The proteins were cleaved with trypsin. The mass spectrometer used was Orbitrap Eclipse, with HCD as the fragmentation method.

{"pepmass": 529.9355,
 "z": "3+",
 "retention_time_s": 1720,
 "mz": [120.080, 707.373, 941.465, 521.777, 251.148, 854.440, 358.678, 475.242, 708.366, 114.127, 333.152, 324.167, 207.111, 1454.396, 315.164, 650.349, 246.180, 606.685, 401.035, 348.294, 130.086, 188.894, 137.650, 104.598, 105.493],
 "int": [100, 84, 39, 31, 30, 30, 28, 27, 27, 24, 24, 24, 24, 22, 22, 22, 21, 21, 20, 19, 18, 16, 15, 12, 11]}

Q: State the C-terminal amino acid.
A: K = lysine.

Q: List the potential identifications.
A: LHSHATSFGFQEVK
Certainty: 99%

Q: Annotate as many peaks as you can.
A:
m/z 120.08: imm(F)
m/z 707.37: y6
m/z 941.47: y8
m/z 251.15: b2
m/z 854.44: y7
m/z 358.68: b7-H2O++
m/z 475.24: b4
m/z 324.17: b6++
m/z 315.16: b6-H2O++
m/z 650.35: y5
m/z 246.18: y2
m/z 130.09: y1-NH3

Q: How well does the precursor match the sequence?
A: The calculated m/z equals 529.9353; accordingly, the error equals +0.3 ppm.